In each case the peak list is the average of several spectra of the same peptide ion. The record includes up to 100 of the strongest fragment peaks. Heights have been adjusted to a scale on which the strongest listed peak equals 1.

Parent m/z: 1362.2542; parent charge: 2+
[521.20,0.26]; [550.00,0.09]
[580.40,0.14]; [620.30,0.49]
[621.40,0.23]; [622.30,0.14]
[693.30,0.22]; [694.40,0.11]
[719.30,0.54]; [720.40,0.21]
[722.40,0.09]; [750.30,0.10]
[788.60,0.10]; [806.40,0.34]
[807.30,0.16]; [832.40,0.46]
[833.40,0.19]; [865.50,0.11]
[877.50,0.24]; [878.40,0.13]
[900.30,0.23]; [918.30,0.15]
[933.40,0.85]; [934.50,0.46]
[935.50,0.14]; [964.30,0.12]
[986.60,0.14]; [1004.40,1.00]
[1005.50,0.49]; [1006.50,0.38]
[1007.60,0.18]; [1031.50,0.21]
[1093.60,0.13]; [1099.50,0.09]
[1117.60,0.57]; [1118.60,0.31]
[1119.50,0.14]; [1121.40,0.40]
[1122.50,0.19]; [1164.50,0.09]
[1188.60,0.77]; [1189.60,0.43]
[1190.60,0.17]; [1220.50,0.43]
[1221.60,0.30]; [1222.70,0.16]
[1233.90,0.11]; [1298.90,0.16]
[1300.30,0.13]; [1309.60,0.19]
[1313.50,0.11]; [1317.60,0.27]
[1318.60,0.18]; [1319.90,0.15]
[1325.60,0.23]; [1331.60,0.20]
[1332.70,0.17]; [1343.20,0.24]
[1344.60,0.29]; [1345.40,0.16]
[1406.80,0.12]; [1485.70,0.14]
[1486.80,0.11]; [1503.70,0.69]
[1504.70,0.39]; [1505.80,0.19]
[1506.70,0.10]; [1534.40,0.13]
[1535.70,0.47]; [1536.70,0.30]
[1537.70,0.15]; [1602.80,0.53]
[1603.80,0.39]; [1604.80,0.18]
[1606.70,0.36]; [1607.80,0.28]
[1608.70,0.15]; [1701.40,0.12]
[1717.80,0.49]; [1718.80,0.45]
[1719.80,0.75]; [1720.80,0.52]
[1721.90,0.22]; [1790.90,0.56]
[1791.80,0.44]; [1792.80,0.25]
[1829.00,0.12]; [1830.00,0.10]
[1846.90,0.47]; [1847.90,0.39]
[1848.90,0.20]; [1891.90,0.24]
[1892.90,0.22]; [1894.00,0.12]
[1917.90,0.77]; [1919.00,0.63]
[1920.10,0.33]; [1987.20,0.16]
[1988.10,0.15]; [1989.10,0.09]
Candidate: AGKPLLIIAEDVEGEALATLVVNTMR
How sure: 99%
Explained intensity: 71%
Fragment assignments:
ion	m/z
y4	521.20
b6	580.40
y5	620.30
y5 13C	621.40
b7	693.30
b7 13C	694.40
y6	719.30
y6 13C	720.40
b8	806.40
b8 13C	807.30
y7	832.40
y7 13C	833.40
b9	877.50
b9 13C	878.40
y8	933.40
y8 13C	934.50
y9	1004.40
y9 13C	1005.50
a11	1093.60
y10	1117.60
y10 13C	1118.60
y11	1188.60
y11 13C	1189.60
b12	1220.50
b12 13C	1221.60
y12	1317.60
y12 13C	1318.60
b13-H2O	1331.60
b14	1406.80
y14-H2O	1485.70
y14-H2O 13C	1486.80
y14	1503.70
y14 13C	1504.70
b15	1535.70
b15 13C	1536.70
y15	1602.80
y15 13C	1603.80
b16	1606.70
b16 13C	1607.80
y16	1717.80
y16 13C	1718.80
b17	1719.80
b17 13C	1720.80
b18	1790.90
b18 13C	1791.80
y17	1846.90
y17 13C	1847.90
b19	1891.90
b19 13C	1892.90
y18	1917.90
y18 13C	1919.00

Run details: Biological source: Escherichia coli. The fragmentation method was CID. MS2 resolution: low (0.5 m/z tolerance).